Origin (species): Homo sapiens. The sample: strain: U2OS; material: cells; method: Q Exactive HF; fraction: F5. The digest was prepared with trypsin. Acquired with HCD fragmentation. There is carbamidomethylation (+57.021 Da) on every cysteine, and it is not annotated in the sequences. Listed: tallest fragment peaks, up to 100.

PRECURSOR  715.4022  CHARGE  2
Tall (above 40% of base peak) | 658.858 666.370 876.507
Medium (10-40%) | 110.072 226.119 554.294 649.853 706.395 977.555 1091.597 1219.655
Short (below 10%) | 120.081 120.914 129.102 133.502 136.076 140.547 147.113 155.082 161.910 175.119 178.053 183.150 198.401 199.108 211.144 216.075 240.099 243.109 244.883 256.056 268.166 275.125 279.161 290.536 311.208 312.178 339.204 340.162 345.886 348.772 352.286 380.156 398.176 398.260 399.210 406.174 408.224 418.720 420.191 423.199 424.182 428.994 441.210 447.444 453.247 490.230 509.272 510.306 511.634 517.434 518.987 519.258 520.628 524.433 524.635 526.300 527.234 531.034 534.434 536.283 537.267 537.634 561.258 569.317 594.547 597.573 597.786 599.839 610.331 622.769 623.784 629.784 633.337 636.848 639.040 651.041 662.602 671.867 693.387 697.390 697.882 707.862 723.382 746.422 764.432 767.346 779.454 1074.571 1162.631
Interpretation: LPGANTPLPGLSHR
Assignment confidence: firm
Other possibilities: none
Monoisotopic mass: 1428.7837 Da
Precursor mass error: +4.3 ppm
Explained intensity: 81%
Backbone bonds with an ion: 12 of 13
Protein: PHD finger protein 12 (PHF12, Q96QT6)
Peak assignments: 110.072 is Imm-H | 155.082 is internal-PG | 175.119 is y1 | 183.150 is a2 | 199.108 is internal-TP | 211.144 is b2 | 226.119 is internal-PGA | 243.109 is internal-GAN | 268.166 is b3 | 311.208 is a4 | 312.178 is y2 | 339.204 is b4 | 340.162 is internal-PGAN | 399.210 is y3 | 441.210 is internal-PGANT | 453.247 is b5 | 526.300 is a6 | 536.283 is b6-18 | 537.267 is b6-17 | 554.294 is b6 | 569.317 is y5 | 610.331 is y12^2+ | 633.337 is b7-18 | 649.853 is y13-18^2+ | 658.858 is y13^2+ | 666.370 is y6 | 706.395 is precursor-18^2+ | 746.422 is b8-18 | 764.432 is b8 | 779.454 is y7 | 876.507 is y8 | 977.555 is y9 | 1074.571 is y10-17 | 1091.597 is y10 | 1162.631 is y11 | 1219.655 is y12